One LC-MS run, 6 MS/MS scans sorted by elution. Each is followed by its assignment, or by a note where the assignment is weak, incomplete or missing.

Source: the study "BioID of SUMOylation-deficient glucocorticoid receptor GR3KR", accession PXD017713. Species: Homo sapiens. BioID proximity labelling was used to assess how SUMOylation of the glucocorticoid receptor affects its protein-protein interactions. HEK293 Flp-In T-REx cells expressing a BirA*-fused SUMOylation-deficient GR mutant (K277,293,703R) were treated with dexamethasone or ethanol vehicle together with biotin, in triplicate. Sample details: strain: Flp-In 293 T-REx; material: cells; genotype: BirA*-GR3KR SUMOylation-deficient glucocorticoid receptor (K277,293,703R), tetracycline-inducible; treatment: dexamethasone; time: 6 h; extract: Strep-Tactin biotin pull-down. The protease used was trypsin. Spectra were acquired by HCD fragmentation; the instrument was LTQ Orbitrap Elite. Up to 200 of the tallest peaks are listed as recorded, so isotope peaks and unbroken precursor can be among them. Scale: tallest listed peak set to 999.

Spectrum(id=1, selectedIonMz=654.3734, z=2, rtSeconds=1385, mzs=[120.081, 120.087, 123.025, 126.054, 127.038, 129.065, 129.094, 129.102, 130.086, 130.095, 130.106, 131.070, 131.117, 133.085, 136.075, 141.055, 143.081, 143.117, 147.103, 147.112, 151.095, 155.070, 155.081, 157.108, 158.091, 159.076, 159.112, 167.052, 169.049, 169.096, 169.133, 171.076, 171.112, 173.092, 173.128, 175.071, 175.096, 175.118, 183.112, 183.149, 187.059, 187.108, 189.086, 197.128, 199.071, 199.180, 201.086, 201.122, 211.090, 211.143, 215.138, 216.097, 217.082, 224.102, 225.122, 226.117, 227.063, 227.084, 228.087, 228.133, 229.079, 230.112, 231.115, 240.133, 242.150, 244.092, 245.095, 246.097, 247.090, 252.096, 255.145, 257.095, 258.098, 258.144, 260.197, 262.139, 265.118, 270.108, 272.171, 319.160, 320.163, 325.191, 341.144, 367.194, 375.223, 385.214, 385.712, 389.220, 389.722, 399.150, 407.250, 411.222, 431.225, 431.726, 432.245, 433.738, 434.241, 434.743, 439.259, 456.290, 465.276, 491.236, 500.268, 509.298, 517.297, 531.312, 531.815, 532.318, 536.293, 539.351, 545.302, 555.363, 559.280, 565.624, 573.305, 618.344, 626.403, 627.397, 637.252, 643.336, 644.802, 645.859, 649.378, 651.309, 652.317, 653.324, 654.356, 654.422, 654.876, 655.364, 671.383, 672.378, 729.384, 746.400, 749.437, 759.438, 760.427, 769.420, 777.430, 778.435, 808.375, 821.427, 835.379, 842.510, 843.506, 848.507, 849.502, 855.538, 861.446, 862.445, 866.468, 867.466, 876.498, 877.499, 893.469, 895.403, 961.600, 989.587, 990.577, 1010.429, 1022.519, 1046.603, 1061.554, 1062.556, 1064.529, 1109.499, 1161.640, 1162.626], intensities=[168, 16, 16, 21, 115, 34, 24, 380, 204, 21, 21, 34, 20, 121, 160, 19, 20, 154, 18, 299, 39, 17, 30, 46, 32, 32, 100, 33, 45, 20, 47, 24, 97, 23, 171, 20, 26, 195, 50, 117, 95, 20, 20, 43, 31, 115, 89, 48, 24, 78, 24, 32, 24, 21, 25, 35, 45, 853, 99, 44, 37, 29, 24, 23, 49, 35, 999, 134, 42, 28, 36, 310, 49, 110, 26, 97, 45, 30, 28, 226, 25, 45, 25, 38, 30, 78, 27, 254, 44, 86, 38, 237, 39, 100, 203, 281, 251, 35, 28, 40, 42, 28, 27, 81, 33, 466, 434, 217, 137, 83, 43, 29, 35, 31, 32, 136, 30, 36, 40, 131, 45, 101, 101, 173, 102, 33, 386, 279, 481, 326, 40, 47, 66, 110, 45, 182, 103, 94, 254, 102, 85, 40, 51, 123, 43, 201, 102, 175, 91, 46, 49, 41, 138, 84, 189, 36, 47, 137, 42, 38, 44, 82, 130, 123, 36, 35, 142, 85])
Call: RHIEIQVLGDK (confidence 0.99)
Formula: C57H98N18O17
Intensity explained: 24%
Cleavages seen: 8 of 10
Order not shown by the fragments: R1-I3
Fragment ions:
ion	m/z
y1-H2O	129.10
y1-NH3	130.09
y1-H2O M+1	130.11
y1	147.11
y2	262.14
y3	319.16
y3 M+1	320.16
b5++	325.19
b6++	389.22
b6++ M+1	389.72
b3	407.25
y4	432.25
y5	531.31
y5 M+1	532.32
b4	536.29
prec-NH3++	645.86
b5	649.38
a6	749.44
b6	777.43
b6 M+1	778.44
a7	848.51
b7	876.50
b7 M+1	877.50
b8	989.59
b9	1046.60
b10	1161.64

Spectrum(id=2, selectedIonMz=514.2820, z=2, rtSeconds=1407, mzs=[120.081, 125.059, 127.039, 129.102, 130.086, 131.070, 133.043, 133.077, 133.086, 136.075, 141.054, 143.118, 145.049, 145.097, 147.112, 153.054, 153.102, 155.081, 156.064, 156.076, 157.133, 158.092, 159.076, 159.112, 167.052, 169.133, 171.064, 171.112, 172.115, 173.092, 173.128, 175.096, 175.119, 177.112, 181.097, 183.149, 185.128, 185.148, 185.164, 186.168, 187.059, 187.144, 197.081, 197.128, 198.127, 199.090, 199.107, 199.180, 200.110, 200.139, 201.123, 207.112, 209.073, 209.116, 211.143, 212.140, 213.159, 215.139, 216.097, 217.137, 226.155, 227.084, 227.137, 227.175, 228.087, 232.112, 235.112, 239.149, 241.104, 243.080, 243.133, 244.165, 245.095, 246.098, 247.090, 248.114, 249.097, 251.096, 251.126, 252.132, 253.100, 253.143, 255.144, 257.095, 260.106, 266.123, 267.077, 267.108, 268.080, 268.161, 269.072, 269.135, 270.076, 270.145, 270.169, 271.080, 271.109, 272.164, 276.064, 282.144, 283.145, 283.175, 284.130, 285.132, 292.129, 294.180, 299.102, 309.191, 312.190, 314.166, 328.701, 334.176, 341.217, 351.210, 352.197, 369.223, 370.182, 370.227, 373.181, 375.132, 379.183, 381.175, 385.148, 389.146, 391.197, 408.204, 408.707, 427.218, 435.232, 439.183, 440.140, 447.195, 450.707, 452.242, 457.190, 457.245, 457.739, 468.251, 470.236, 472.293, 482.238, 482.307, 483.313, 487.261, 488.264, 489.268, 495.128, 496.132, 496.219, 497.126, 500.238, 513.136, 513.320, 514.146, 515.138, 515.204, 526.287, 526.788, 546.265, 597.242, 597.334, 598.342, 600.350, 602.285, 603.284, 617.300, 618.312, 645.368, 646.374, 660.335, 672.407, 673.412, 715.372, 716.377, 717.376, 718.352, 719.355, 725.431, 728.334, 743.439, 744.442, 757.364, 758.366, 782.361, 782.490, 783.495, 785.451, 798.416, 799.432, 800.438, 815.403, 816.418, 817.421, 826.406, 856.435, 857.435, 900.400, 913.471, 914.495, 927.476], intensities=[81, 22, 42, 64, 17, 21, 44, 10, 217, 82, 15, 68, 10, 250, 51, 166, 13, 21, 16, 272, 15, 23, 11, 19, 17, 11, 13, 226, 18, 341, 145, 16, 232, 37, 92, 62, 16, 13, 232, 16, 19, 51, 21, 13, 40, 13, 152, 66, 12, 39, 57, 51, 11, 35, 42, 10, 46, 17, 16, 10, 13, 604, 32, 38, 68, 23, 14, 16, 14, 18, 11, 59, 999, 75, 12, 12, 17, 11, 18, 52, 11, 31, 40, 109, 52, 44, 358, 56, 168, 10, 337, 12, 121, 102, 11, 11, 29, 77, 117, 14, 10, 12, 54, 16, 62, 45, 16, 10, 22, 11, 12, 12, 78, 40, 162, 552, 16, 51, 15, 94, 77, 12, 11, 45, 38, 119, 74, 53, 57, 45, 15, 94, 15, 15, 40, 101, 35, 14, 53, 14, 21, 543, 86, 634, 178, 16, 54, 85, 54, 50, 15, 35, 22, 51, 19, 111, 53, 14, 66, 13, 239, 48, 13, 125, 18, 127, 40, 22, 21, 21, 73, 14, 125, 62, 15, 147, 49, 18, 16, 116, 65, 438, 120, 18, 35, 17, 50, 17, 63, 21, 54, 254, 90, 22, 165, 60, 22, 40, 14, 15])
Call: LVPTAVYQH (confidence 0.90)
Formula: C48H74N12O13
Intensity explained: 11%
Cleavages seen: 8 of 8
Order not shown by the fragments: none
Fragment ions:
ion	m/z
immonium Y	136.08
y1	156.08
a2	185.16
a2 M+1	186.17
b2	213.16
y2-H2O	266.12
y2-NH3	267.11
y2	284.13
y2 M+1	285.13
y7++	408.20
y7++ M+1	408.71
y3	447.20
y8++	457.74
y4	546.27
y5	617.30
y6	718.35
y6 M+1	719.36
y7	815.40

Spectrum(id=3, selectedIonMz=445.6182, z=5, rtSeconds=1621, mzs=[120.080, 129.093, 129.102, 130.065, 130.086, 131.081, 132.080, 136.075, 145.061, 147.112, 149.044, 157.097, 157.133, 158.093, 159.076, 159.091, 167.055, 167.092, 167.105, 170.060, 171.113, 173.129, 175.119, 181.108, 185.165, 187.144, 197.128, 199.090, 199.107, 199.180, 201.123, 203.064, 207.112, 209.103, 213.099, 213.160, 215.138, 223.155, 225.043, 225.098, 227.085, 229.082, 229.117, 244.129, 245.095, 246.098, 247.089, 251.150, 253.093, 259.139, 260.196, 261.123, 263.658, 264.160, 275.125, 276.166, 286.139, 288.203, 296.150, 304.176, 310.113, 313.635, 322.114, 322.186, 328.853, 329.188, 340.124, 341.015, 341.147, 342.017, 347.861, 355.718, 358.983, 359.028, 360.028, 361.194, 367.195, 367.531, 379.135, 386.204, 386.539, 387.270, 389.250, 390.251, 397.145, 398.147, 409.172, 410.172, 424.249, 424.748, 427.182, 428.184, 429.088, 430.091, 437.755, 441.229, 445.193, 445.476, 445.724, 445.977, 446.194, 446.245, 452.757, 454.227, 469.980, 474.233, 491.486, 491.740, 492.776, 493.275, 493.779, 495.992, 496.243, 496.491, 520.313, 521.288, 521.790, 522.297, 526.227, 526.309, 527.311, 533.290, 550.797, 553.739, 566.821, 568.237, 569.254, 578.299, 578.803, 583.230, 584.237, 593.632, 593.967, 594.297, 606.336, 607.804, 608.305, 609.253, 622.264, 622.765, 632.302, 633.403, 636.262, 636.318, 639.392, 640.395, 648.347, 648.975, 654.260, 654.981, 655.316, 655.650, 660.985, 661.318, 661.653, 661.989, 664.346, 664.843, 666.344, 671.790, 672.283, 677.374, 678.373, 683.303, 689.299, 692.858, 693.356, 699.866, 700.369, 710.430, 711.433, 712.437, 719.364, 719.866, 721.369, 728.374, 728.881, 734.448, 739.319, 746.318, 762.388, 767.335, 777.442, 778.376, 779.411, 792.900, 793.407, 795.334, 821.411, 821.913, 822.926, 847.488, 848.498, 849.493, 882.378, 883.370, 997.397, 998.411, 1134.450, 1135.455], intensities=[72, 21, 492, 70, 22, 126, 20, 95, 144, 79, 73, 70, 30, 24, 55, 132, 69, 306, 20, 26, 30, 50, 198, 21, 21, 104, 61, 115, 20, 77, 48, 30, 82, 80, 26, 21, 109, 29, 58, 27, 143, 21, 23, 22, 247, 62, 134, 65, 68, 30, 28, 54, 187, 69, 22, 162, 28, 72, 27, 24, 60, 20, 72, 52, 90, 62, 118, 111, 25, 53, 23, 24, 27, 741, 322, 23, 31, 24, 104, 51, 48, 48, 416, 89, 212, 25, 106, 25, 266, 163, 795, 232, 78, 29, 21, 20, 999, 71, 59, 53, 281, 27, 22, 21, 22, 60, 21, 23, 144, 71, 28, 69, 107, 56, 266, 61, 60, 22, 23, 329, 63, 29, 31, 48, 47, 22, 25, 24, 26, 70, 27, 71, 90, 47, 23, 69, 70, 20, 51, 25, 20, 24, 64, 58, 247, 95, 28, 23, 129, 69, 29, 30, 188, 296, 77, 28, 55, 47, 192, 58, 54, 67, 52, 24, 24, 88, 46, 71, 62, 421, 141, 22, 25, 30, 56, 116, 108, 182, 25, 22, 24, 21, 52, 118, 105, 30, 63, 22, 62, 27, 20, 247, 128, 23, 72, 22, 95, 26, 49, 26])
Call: SGVSDHWALDDH(+57.02)HALHLTR (confidence 0.30); or SGVSDH(+57.02)WALDDHHALHLTR (confidence 0.25); or (+57.02)-SGVSDHWALDDHHALHLTR (confidence 0.05)
These differ only in where the modification sits.
Fragment ions (top candidate):
ion	m/z
b2	145.06
y1-NH3	158.09
immonium W	159.09
y1	175.12
b3	244.13
y2-NH3	259.14
y4++	263.66
y4++ M+1	264.16
y2	276.17
int SDH-H2O	322.11
int HAL	322.19
int SDH	340.12
y8+++	347.86
y6++	355.72
y9+++	386.20
y9+++ M+1	386.54
y3	389.25
y3 M+1	390.25
y7++	424.25
y7++ M+1	424.75
y8++	521.29
y8++ M+1	521.79
y4	526.31
y4 M+1	527.31
y9++	578.80
y14+++	593.63
y14+++ M+1	593.97
y14+++ M+2	594.30
y10++	636.32
y5	639.39
y5 M+1	640.40
y16+++	660.99
y16+++ M+1	661.32
y16+++ M+2	661.65
y16+++ M+3	661.99
b12++	689.30
y11++	692.86
y11++ M+1	693.36
y6	710.43
y6 M+1	711.43
y6 M+2	712.44
y12-H2O++	719.36
y12-NH3++	719.87
y12++	728.37
y12++ M+1	728.88
y13++	821.41
y13++ M+1	821.91
y7	847.49
y7 M+1	848.50

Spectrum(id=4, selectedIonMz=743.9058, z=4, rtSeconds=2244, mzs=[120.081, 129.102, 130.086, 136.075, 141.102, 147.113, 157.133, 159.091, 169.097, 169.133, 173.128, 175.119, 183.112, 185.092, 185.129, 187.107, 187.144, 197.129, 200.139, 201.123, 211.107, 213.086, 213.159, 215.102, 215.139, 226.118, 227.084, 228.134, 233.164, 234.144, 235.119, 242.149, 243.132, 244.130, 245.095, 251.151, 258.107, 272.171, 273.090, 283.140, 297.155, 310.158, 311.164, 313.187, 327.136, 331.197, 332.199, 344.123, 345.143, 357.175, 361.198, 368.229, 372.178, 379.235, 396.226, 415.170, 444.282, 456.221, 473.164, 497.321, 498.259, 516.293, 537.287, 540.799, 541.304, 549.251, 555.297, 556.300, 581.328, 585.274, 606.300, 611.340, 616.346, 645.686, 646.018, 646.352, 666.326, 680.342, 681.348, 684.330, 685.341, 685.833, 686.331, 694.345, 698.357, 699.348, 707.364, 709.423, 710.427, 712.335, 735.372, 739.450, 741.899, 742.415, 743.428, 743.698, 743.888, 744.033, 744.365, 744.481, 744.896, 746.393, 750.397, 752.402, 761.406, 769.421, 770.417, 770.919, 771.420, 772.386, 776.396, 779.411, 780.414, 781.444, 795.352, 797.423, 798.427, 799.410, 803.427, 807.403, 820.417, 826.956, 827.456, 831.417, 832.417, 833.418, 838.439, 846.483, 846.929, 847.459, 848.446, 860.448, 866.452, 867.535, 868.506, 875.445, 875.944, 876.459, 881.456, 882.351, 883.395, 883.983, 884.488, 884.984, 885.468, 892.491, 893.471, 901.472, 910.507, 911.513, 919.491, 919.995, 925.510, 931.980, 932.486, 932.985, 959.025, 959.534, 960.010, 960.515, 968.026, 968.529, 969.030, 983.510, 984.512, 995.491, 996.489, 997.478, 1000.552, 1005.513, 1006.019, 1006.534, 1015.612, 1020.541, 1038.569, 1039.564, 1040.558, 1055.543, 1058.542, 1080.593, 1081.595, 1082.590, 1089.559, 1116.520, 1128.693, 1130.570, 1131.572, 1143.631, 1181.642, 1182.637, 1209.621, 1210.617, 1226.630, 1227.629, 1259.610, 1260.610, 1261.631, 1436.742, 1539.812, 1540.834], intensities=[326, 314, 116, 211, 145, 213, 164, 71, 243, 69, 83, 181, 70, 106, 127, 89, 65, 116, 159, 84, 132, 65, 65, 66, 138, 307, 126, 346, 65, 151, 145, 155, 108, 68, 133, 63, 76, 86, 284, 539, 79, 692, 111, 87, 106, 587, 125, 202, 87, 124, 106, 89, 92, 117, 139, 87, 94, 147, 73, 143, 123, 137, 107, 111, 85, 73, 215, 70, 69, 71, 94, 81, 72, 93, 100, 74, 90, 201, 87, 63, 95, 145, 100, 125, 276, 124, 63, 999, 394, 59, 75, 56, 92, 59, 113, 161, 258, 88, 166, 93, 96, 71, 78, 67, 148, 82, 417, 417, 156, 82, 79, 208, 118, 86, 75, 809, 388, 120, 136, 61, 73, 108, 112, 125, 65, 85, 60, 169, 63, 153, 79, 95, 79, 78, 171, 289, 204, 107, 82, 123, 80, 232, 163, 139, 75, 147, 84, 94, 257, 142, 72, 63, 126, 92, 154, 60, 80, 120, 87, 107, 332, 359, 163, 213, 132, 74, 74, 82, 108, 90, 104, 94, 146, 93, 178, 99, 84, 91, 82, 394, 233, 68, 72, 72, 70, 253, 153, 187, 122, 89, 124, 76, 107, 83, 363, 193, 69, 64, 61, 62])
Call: IETK(+226.08)VLQPANLGSTLTPHHPPALPSK (confidence 0.90)
Formula: C134H218N36O38S
Intensity explained: 43%
Cleavages seen: 18 of 25
Order not shown by the fragments: I1-E2, T3-K4, S13-L15, P17-H18, P20-A22
Fragment ions:
ion	m/z
y1-H2O	129.10
y1-NH3	130.09
y1	147.11
a2	215.14
y2	234.14
b2	243.13
int PAN	283.14
int QPA	297.16
y3-H2O	313.19
y3	331.20
y3 M+1	332.20
int PHH	372.18
int PPAL	379.24
int PANL	396.23
y4	444.28
int TK(+226.08)V-H2O	537.29
y10++	540.80
y10++ M+1	541.30
int TK(+226.08)V	555.30
int TK(+226.08)V M+1	556.30
y19+++	645.69
y19+++ M+1	646.02
y19+++ M+2	646.35
b4-H2O	680.34
b4-H2O M+1	681.35
b4	698.36
y7	709.42
y7 M+1	710.43
y14++	741.90
y15-H2O++	761.41
y15++	770.42
y15++ M+1	770.92
y15++ M+2	771.42
b5-H2O	779.41
b5-H2O M+1	780.41
b5	797.42
b5 M+1	798.43
y16++	826.96
y16++ M+1	827.46
y8	846.48
y17++	883.98
y17++ M+1	884.49
y17++ M+2	884.98
b6-H2O	892.49
b6-NH3	893.47
b6	910.51
b6 M+1	911.51
y18++	919.49
y18++ M+1	920.00
y19-H2O++	959.03
y19-H2O++ M+1	959.53
y19++	968.03
y19++ M+1	968.53
y19++ M+2	969.03
b7	1038.57
b7 M+1	1039.56
b7 M+2	1040.56
y10	1080.59
y10 M+1	1081.60
y10 M+2	1082.59
y11	1181.64
y11 M+1	1182.64

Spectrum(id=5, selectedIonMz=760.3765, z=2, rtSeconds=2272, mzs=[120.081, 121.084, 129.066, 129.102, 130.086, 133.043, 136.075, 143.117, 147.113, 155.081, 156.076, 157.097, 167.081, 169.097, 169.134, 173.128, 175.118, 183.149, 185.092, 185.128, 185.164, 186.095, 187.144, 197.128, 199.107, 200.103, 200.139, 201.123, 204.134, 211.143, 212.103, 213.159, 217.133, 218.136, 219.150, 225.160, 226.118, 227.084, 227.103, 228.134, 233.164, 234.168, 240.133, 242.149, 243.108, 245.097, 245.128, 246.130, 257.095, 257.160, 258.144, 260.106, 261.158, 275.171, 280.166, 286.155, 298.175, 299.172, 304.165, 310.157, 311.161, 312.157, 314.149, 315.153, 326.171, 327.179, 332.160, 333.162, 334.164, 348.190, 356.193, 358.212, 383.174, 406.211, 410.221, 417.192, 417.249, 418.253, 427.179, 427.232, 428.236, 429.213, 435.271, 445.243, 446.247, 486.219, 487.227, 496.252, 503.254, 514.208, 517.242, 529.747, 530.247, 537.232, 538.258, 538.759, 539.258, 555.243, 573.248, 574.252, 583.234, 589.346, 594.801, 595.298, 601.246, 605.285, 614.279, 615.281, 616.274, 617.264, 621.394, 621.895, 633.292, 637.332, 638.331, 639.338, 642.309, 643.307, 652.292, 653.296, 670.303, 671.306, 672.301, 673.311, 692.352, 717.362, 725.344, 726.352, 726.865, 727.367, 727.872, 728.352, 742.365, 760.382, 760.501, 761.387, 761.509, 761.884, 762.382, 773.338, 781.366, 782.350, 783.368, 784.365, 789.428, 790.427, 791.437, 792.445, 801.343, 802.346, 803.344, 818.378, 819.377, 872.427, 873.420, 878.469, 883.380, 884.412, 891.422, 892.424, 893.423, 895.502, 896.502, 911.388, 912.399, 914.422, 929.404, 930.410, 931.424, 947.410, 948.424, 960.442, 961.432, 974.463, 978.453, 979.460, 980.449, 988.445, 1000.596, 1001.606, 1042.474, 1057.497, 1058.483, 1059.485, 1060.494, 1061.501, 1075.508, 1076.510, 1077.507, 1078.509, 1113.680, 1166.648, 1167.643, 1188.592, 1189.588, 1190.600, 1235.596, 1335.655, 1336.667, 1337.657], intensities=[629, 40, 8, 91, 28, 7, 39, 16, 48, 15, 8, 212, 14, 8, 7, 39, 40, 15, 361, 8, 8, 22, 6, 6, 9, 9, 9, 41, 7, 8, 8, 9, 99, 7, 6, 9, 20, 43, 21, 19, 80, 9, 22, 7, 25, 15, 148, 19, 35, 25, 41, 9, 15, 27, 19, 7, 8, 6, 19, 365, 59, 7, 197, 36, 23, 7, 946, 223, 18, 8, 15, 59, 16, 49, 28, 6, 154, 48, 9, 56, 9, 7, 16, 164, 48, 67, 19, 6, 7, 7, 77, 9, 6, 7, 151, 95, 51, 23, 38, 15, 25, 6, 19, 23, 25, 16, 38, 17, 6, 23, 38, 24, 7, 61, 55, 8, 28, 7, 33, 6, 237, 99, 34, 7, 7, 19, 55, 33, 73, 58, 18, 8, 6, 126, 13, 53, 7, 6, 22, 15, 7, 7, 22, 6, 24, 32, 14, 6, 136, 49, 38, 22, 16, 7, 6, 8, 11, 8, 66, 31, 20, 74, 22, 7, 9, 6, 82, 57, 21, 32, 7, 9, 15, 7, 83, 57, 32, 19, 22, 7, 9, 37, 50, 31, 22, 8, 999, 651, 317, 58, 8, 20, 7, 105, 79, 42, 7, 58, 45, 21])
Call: SPFLPSMK(+226.08)MQK (confidence 0.90)
Formula: C68H110N16O17S3
Intensity explained: 75%
Cleavages seen: 8 of 10
Order not shown by the fragments: S1-P2, M7-K8
Fragment ions:
ion	m/z
immonium F	120.08
immonium F M+1	121.08
y1-H2O	129.10
y1-NH3	130.09
y1	147.11
a2	157.10
b2-H2O	167.08
int LP-CO	183.15
b2	185.09
b2 M+1	186.10
int LP	211.14
int PF-CO	217.13
int PF-CO M+1	218.14
int FL-CO	233.16
int FL-CO M+1	234.17
int PF	245.13
int PF M+1	246.13
y2-H2O	257.16
y2-NH3	258.14
int MQ	260.11
int FL	261.16
y2	275.17
int LPS-H2O	280.17
int LPS	298.18
a3	304.17
b3-H2O	314.15
b3-H2O M+1	315.15
b3	332.16
b3 M+1	333.16
b3 M+2	334.16
int PFL	358.21
y3	406.21
a4	417.25
a4 M+1	418.25
b4-H2O	427.23
b4-H2O M+1	428.24
int LPSM	429.21
b4	445.24
b4 M+1	446.25
int MK(+226.08)	486.22
int MK(+226.08) M+1	487.23
y7-NH3++	529.75
y7-NH3++ M+1	530.25
y7++	538.26
y7++ M+1	538.76
y7++ M+2	539.26
int SMK(+226.08)-H2O	555.24
int SMK(+226.08)	573.25
int SMK(+226.08) M+1	574.25
y8++	594.80
y8++ M+1	595.30
int K(+226.08)MQ	614.28
int K(+226.08)MQ M+1	615.28
int MK(+226.08)M	617.26
int PSMK(+226.08)	670.30
int PSMK(+226.08) M+1	671.31
b7-H2O	742.37
int PSMK(+226.08)M	801.34
int PSMK(+226.08)M M+1	802.35
int PSMK(+226.08)M M+2	803.34
y5	891.42
y5 M+1	892.42
y5 M+2	893.42
int PSMK(+226.08)MQ	929.40
int PSMK(+226.08)MQ M+1	930.41
y6-H2O	960.44
y6-NH3	961.43
y6	978.45
y6 M+1	979.46
y7-H2O	1057.50
y7-NH3	1058.48
y7-NH3 M+1	1059.49
y7-NH3 M+2	1060.49
y7-NH3 M+3	1061.50
y7	1075.51
y7 M+1	1076.51
y7 M+2	1077.51
y7 M+3	1078.51
y8	1188.59
y8 M+1	1189.59
y8 M+2	1190.60
y9	1335.66
y9 M+1	1336.67

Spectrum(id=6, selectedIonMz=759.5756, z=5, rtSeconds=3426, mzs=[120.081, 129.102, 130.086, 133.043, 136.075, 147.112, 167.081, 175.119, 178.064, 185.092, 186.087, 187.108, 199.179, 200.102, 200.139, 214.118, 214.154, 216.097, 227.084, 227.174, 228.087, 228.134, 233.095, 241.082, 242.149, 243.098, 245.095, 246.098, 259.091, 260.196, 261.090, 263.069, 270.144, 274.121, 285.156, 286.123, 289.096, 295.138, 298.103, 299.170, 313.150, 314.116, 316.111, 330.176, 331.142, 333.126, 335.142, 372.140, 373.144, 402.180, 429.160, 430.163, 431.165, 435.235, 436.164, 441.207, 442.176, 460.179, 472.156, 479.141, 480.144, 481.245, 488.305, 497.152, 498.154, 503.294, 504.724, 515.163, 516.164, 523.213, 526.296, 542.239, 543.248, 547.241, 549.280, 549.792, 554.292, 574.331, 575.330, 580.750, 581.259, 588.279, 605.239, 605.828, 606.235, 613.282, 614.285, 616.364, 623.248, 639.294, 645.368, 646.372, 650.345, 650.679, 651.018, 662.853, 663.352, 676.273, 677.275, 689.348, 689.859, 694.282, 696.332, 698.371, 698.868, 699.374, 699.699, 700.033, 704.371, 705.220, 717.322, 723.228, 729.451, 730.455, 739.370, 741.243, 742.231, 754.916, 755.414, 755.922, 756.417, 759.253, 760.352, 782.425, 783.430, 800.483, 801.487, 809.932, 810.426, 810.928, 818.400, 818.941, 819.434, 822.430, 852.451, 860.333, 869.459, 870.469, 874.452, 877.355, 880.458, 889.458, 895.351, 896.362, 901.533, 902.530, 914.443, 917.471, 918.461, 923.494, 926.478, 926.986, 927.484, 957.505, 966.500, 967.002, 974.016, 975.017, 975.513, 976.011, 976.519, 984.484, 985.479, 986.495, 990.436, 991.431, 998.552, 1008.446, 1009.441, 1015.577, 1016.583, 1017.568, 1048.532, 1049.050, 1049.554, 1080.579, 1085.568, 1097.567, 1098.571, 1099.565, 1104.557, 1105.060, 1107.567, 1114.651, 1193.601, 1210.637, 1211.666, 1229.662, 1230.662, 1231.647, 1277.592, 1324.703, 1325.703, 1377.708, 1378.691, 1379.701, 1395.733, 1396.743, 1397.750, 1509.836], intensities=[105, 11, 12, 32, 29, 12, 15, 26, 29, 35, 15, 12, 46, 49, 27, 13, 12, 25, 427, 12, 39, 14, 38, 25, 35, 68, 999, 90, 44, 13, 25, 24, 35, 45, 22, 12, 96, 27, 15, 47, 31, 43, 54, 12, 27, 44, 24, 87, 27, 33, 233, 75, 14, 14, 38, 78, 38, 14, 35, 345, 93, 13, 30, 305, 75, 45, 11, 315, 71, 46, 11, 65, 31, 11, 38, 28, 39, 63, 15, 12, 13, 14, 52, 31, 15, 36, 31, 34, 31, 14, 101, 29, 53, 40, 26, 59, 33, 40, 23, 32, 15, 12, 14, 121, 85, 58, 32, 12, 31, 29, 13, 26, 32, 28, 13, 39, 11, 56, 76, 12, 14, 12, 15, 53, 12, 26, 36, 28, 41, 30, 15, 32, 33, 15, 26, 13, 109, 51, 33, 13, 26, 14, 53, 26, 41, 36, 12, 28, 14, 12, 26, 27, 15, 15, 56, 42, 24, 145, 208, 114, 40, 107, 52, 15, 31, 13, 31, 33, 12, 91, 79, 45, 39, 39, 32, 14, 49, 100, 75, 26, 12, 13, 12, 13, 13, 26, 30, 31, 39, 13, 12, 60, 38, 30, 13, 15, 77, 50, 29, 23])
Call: EMAQYASNITSVLC(+57.02)QFPSQQIANILDSHAATLNR selected as M+2 (confidence 0.98)
Formula: C162H259N47O54S2
Intensity explained: 36%
Cleavages seen: 20 of 33
Order not shown by the fragments: E1-M2, A3-Y5, S7-N8, T10-F16, S18-Q19, T31-N33
Fragment ions:
ion	m/z
immonium F	120.08
immonium C(cam)	133.04
immonium Y	136.08
y1	175.12
a2	233.10
b2	261.09
int PSQ-H2O	295.14
int IAN	299.17
int PSQ	313.15
b3-H2O	314.12
int MAQ	331.14
int LC(+57.02)Q	402.18
y8++	435.24
int C(+57.02)QF	436.16
int PSQQ	441.21
b4-H2O	442.18
y4	503.29
int PSQQI	554.29
y5	574.33
y5 M+1	575.33
b5-H2O	605.24
y11++	605.83
b5	623.25
y6	645.37
y6 M+1	646.37
y18+++	650.35
y18+++ M+1	650.68
y18+++ M+2	651.02
y12++	662.85
y12++ M+1	663.35
b6-H2O	676.27
b6-H2O M+1	677.28
y13-NH3++	689.86
b6	694.28
y13++	698.37
y13++ M+1	698.87
y13++ M+2	699.37
y14++	754.92
y14++ M+1	755.41
y14++ M+2	755.92
y14++ M+3	756.42
y7	782.43
y7 M+1	783.43
y15-H2O++	809.93
y15-NH3++	810.43
y15-NH3++ M+1	810.93
y15++	818.94
y8	869.46
y8 M+1	870.47
y16-NH3++	874.45
b8-H2O	877.36
y17++	926.48
y17++ M+1	926.99
y17++ M+2	927.48
y26+++	966.50
y18++	975.02
y18++ M+1	975.51
y18++ M+2	976.01
y18++ M+3	976.52
y9	984.48
y9 M+1	985.48
b9-H2O	990.44
b9-H2O M+1	991.43
b9	1008.45
b9 M+1	1009.44
y10	1097.57
y10 M+1	1098.57
y10 M+2	1099.57
b12-H2O	1277.59
y12	1324.70
y12 M+1	1325.70
y13	1395.73
y13 M+1	1396.74
y13 M+2	1397.75